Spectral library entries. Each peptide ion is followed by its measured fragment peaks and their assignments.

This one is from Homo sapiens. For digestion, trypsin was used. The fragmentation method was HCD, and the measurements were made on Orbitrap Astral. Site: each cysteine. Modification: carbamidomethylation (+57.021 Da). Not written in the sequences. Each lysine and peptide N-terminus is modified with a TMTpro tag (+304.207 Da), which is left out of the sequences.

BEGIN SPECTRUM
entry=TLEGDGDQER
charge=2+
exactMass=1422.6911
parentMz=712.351
110.072	0.124
158.092	0.239 (y(1)-17)
175.120	0.355 (y(1))
229.128	0.090
230.169	0.099
233.178	0.084
241.081	0.112
246.155	0.212
305.213	0.106 (tag ion)
323.228	0.097
334.156	0.110
338.720	0.091
362.237	0.149
378.269	0.097 (a(1))
395.155	0.077
406.258	0.284 (b(1))
416.189	0.094
432.220	0.822 (y(3))
438.195	0.095
441.242	0.141
451.255	0.087
451.320	0.166
465.236	0.191
479.186	0.085
480.226	0.082
573.315	0.091
604.267	1.000 (y(5))
648.394	0.091 (b(3))
668.340	0.149
676.432	0.101
681.882	0.134
690.307	0.085
690.338	0.083
690.874	0.087
703.345	0.125 (prec-18^2)
715.309	0.181
776.320	0.090 (y(7))
820.432	0.140 (b(5))
821.418	0.093
837.409	0.448
888.460	0.155
905.353	0.139 (y(8))
909.459	0.101
910.423	0.167
971.192	0.239
977.994	0.089
1016.590	0.176
1018.443	0.087 (y(9))
1178.582	0.080
1191.523	0.193
1202.554	0.097
1219.611	0.090
1232.545	0.186 (b(9)-17)
1245.545	0.335
1249.587	0.217 (b(9))
1261.557	0.192
1261.721	0.109
1263.577	0.610
1265.587	0.104
1266.583	0.659
1267.578	0.707
1268.604	0.300
1269.585	0.291
1271.751	0.079
END SPECTRUM
Probability: 99%